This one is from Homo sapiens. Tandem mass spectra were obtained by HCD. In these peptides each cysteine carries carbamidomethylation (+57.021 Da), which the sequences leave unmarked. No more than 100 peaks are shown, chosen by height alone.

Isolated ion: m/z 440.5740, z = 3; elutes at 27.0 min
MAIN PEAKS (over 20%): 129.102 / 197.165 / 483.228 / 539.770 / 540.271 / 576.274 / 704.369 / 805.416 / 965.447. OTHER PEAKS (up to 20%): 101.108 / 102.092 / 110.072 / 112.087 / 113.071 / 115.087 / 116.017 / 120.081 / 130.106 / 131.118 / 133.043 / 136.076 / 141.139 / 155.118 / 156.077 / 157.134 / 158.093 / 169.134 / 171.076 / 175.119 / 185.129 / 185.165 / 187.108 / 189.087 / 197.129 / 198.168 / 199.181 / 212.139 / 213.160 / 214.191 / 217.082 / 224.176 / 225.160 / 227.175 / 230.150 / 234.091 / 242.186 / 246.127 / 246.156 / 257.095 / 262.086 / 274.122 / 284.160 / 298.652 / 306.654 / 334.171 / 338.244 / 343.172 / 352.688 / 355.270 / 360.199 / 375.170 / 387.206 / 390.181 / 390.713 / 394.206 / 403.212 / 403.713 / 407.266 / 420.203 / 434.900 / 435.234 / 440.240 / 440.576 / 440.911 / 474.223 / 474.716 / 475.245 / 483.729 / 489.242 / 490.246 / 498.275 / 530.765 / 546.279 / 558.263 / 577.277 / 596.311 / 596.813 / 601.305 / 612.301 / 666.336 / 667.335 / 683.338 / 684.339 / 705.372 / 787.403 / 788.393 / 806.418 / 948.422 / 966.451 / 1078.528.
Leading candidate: KILCTKSENAR
Match confidence: 99%
Elemental formula: C54H98N18O18S; Theoretical neutral mass: 1318.7027 Da; Intensity explained: 68%; Protein: Keratin, type I cuticular Ha1 (KRT31, Q15323); Protein positions: 116-126; Taxon: Homo sapiens; Precursor neutral mass: 1318.700 Da; Order not fixed by the main ion series: none
Peak annotations:
y1: 175.119
y2: 246.156
y3: 360.199
y4: 489.242
y5: 576.274
y6: 704.369
y6^2+: 352.688
y7: 805.416
y7^2+: 403.212
y8: 965.447
y8^2+: 483.228
y9: 1078.528
y9^2+: 539.770
y10^2+: 596.311
b2: 242.186
b3: 355.270
y1-17: 158.093
y3-17: 343.172
y5-18: 558.263
y7-18: 787.403
y7-17: 788.393
y7-18^2+: 394.206
y8-17: 948.422
y8-18^2+: 474.223
y8-17^2+: 474.716
y9-18^2+: 530.765
b2-18: 224.176
b2-17: 225.160
b3-17: 338.244
b3-18^2+: 169.134
b4-17: 498.275
a1: 101.108
a2: 214.191
p-17^3+: 434.900
p^3+: 440.576
int. SE-28: 189.087
int. IL-28: 199.181
int. TK-18: 212.139
int. SE: 217.082
int. IL: 227.175
int. TK: 230.150
int. CT-28: 234.091
int. LC-28: 246.127
int. CT: 262.086
int. LC: 274.122
int. LCT: 375.170
int. ILC: 387.206
int. CTK: 390.181
imm(R-17): 112.087
imm(C(cam)): 133.043
y7^2+ M+1: 403.713
p-17^3+ M+1: 435.234
p^3+ M+1: 440.911
y8^2+ M+1: 483.729
y4 M+1: 490.246
y9^2+ M+1: 540.271
y5 M+1: 577.277
y10^2+ M+1: 596.813
y6 M+1: 705.372
y7 M+1: 806.418
y8 M+1: 966.451